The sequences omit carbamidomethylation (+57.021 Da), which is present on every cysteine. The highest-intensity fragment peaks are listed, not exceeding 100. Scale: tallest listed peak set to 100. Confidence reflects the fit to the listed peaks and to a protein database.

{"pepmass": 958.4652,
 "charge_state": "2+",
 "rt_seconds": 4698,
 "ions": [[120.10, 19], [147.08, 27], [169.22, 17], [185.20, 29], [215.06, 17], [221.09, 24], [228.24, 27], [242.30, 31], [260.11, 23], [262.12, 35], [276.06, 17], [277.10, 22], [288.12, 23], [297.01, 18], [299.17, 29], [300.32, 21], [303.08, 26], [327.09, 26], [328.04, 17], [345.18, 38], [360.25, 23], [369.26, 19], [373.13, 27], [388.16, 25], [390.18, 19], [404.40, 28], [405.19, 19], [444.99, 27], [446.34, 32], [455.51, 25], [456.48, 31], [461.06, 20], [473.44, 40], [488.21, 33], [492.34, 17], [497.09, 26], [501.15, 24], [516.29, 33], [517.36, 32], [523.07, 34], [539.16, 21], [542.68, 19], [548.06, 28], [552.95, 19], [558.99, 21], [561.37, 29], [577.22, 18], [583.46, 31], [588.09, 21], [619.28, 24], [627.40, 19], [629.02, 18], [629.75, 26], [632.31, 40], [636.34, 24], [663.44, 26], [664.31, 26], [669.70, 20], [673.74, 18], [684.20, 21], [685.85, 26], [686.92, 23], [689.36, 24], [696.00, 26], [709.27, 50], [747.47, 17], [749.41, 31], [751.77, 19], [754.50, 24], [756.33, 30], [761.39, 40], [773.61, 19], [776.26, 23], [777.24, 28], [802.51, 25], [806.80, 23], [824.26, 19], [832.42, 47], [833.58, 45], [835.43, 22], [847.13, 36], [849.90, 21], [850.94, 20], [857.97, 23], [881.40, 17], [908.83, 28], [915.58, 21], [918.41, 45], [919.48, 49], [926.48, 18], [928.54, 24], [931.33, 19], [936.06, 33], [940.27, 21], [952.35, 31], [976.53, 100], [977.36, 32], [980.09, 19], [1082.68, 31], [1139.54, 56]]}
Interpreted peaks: 976.53 y10, 1139.54 y11, 919.48 y9, 832.42 y8, 632.31 y6, 761.39 y7, 345.18 a4, 262.12 y2, 446.34 y4, 977.36 y10+i, 242.30 b3, 749.41 a7, 185.20 b2, 561.37 y5, 373.13 b4, 664.31 b6, 501.15 b5, 636.34 a6
Sequences that fit:
- LAGMQYLYGSAEADAISR (99%)
Modifications: none
Molecular formula: C83H130N22O28S
Calculated monoisotopic mass: 1914.9146 Da
Error: +0.7 ppm
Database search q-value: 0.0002
Measured neutral mass: 1914.916 Da

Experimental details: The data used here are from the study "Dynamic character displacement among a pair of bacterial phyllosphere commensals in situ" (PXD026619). The study covers Rhizobium sp. Leaf68 and Sphingomonas sp. Leaf257. The proteins underwent trypsin digestion. Acquisition: HCD on Orbitrap Fusion. Fragment masses are of low resolution, good to about 0.5 m/z.